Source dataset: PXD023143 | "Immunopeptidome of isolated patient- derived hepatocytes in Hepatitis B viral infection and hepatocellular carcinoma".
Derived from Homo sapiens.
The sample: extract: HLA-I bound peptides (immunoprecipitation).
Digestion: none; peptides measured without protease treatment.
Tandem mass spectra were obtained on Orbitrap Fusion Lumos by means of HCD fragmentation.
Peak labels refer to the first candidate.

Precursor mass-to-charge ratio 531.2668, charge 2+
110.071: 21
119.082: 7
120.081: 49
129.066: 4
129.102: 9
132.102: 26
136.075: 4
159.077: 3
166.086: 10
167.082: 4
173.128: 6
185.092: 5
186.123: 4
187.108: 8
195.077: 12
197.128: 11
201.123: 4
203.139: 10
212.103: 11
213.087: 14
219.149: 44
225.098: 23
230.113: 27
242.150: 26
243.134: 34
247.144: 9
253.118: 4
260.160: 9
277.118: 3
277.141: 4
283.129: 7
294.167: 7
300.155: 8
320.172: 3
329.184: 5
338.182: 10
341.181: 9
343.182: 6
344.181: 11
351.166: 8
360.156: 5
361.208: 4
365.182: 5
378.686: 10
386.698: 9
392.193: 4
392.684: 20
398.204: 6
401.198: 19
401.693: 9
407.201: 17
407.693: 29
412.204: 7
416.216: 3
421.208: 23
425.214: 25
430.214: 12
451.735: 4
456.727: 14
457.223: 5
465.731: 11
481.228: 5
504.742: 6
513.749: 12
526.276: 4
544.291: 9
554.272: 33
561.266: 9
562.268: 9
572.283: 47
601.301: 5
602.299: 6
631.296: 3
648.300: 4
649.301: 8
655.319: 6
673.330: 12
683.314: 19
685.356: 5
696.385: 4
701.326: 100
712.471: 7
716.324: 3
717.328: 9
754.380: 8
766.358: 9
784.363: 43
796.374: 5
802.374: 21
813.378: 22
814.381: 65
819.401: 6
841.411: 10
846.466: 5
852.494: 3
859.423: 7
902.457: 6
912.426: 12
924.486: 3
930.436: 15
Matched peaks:
  132.102 y1+ +L
  260.160 y2+ +Q
  361.208 y3+ +T
  225.098 b2+ +HS
  338.182 b3+ +L
  425.214 b4+ +S
  572.283 b5+ +F
  701.326 b6+ +E
  351.166 b6++
  802.374 b7+ +T
  401.693 b7++
  930.436 b8+ +Q
  242.150 y2-H2O+
  243.134 y2-NH3+
  344.181 y3-NH3+
  320.172 b3-H2O+
  407.201 b4-H2O+
  554.272 b5-H2O+
  683.314 b6-H2O+
  784.363 b7-H2O+
  392.684 b7-H2O++
  912.426 b8-H2O+
  544.291 a5+
  673.330 a6+
  173.128 internal SL-CO
  201.123 internal SL
  212.103 internal TQ-H2O
  230.113 internal TQ
  277.118 internal FE
  110.071 immonium H
  120.081 immonium F
Sequence: HSLSFETQL
Confidence in the match: 99%
Elemental formula: C47H72N12O16; Error: +0.1 ppm; Intensity explained: 51%; Bonds covered: 7 of 8; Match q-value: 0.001; Species: Homo sapiens; Stretches of unproven order: H1-S2